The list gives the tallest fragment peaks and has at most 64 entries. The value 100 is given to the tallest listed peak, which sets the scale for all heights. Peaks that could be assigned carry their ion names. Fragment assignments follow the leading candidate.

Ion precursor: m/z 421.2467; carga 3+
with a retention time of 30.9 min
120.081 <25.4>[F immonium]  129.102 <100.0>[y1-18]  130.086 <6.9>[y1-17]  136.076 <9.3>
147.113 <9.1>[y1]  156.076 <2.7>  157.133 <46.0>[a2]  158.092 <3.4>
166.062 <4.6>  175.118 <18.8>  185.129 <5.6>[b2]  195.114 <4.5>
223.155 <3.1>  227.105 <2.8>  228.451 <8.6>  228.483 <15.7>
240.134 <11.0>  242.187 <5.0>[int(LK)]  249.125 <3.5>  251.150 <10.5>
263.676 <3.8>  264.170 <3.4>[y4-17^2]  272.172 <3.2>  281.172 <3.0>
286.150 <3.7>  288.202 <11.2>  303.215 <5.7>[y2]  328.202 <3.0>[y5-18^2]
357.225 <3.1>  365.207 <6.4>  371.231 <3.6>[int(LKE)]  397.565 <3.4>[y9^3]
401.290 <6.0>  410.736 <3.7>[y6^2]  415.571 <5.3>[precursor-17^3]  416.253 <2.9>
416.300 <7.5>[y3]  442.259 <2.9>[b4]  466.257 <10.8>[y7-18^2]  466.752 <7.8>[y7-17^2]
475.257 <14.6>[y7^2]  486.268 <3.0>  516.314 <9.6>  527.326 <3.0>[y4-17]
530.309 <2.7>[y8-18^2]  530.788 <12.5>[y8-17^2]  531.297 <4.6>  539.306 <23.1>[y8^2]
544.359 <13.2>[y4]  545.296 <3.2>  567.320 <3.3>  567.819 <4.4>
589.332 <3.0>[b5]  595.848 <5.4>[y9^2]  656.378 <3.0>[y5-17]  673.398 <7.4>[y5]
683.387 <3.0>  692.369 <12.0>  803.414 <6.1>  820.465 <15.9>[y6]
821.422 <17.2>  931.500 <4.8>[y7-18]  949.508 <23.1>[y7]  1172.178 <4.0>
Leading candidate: ALKEFEQLRK
Conf.: very strong, 99%
Mass error: -0.6 ppm
Explained intensity: 65%
Backbone bonds with an ion: 9 of 9
Organism: Homo sapiens
Stretches of unproven order: none

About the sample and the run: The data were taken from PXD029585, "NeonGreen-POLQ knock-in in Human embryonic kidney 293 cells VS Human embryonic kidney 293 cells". This sample is of Homo sapiens origin. Conditions of this sample: strain: HEK-293T; material: nuclear extract; extract: mNeonGreen-Trap immunoprecipitation. Enzyme used for proteolysis: trypsin. The instrument in this experiment was Orbitrap Exploris 480; ions were fragmented by HCD.